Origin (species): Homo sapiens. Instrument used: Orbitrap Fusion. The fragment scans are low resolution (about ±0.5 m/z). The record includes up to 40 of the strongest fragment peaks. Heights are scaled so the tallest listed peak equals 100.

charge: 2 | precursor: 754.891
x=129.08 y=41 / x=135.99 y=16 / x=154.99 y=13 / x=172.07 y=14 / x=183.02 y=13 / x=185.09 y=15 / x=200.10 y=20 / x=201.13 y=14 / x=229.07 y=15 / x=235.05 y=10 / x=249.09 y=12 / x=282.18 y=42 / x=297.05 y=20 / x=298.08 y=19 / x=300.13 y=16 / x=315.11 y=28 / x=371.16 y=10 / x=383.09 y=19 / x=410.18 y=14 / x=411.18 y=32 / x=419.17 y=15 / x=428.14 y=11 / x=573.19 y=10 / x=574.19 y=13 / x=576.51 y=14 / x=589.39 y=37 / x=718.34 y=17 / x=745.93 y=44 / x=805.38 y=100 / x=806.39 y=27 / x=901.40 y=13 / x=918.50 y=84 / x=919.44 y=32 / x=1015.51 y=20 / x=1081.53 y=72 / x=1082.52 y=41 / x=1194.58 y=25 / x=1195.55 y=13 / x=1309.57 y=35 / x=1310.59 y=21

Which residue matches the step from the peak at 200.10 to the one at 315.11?
The gap is 115.01, which matches aspartate (D), residue mass 115.03.

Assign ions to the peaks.
185.09 → y1 +R[+10.0083]
282.18 → y2 +P
419.17 → y3 +H
589.39 → y5 +GL
718.34 → y6 +E
805.38 → y7 +S
918.50 → y8 +I
1081.53 → y9 +Y
1194.58 → y10 +L
1309.57 → y11 +D
200.10 → b2 +QA
315.11 → b3 +D
428.14 → b4 +L
901.40 → y8-17
183.02 → b2-17
297.05 → b3-18
410.18 → b4-18
411.18 → b4-17
573.19 → b5-18
574.19 → b5-17
172.07 → a2
745.93 → precursor-18^2
135.99 → immonium Y
806.39 → y7 iso1
919.44 → y8 iso1
1082.52 → y9 iso1
1195.55 → y10 iso1
1310.59 → y11 iso1

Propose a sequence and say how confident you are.
  QADLYISEGLHPR[+10.0083], 0.99

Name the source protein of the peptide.
T-complex protein 1 subunit zeta (CCT6A, P40227), residues 105 to 117 (not unique: other genes encoding it, 1).

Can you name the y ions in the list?
y1, y2, y3, y5, y6, y7, y8, y9, y10 and y11.

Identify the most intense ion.
The peak at m/z 805.38 belongs to y7, i.e. the last 7 residues (SEGLHPR), charge 1+.

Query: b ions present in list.
b2, b3 and b4.